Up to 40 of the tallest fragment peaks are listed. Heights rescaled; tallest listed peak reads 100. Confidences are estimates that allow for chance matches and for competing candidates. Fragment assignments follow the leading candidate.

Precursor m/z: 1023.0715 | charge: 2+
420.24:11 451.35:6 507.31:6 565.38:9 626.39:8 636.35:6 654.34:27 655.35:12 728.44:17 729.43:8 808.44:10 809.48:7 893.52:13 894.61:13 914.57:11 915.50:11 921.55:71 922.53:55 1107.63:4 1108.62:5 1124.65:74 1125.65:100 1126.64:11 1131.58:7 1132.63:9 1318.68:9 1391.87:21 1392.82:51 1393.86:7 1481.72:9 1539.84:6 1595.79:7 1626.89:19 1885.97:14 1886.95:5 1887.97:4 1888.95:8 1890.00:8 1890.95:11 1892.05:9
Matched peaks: 451.35 [y1 +K[+304.2071]], 565.38 [y2 +N], 728.44 [y3 +Y], 914.57 [y4 +W], 1124.65 [y6 +PL], 1391.87 [y9 +PGI], 420.24 [b1 +[+304.2071]-D], 507.31 [b2 +S], 654.34 [b3 +F], 808.44 [b5 +PG], 921.55 [b6 +I], 1131.58 [b8 +PL], 1107.63 [y6-NH3], 636.35 [b3-H2O], 626.39 [a3], 893.52 [a6], 655.35 [b3 13C], 729.43 [y3 13C], 809.48 [b5 13C]
Peptide matches:
* [+304.2071]-DSFPGIPLWYNK[+304.2071]: 0.99
PTMs: a TMTpro tag on the N-terminus and a TMTpro tag on K12
Calculated monoisotopic mass: 2044.1279 Da
Precursor mass error: +0.3 ppm
Bonds covered: 9 of 11
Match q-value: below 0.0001
Protein: Dipeptide-binding ABC transporter, periplasmic substrate-binding component (KY5_5211, A0A291QEU3)
Taxon: Streptomyces formicae
Residues whose order the peaks leave open: P4-G5, P7-L8

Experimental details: The sample comes from Streptomyces formicae. The sample: material: whole-cell biomass; medium: SFM agar; time: 5 days growth. Enzyme used for proteolysis: trypsin. Instrument: Orbitrap Eclipse; fragmentation: CID. Fragment masses are of low resolution, good to about 0.5 m/z.